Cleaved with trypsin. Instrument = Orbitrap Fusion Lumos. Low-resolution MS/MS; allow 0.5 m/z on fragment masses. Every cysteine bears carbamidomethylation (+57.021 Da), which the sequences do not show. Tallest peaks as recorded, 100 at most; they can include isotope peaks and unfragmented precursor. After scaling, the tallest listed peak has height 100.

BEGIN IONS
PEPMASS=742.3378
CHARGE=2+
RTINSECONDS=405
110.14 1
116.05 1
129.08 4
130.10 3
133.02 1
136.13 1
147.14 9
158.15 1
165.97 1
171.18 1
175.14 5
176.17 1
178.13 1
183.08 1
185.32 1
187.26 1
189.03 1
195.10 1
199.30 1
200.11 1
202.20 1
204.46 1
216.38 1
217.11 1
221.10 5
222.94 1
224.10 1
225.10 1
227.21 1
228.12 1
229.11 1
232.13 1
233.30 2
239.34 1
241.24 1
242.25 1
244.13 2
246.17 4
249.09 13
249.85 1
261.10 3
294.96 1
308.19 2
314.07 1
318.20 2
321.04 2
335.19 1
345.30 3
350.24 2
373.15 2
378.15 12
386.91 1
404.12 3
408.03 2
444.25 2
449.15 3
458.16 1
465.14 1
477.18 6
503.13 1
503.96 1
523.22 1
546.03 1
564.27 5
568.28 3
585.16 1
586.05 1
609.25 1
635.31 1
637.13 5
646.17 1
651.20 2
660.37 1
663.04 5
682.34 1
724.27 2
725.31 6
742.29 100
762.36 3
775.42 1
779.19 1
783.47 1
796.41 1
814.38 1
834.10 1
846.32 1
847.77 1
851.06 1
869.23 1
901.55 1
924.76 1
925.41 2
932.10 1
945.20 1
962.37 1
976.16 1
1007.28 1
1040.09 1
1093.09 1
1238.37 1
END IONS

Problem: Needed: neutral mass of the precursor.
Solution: 1482.661 Da [(m/z − 1.00728) × 2].

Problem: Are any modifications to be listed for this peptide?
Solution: Yes; cyclisation to pyroglutamate on the N-terminus.

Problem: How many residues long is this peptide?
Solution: Residues: 12.

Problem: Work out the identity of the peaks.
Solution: [(147.14, "y1 +K"), (246.17, "y2 +V"), (345.30, "y3 +V"), (444.25, "y4 +V"), (249.09, "b2 +[-17.0265]-QH"), (378.15, "b3 +E"), (477.18, "b4 +V"), (637.13, "b5 +C"), (925.41, "b7 +CQ"), (1238.37, "b10 +DVV"), (129.08, "y1-H2O"), (232.13, "b2-NH3"), (779.19, "b6-H2O"), (221.10, "a2"), (350.24, "a3"), (449.15, "a4"), (609.25, "a5"), (110.14, "H immonium")]

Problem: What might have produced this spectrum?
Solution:
  [-17.0265]-QHEVCCQDVVVK (99%)

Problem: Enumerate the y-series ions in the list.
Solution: y1, y2, y3 and y4.

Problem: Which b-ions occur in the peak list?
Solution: b2, b3, b4, b5, b7 and b10.

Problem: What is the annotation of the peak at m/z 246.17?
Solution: The annotation at m/z 246.17 is y2, which stands for the last 2 residues (VK), charge 1+.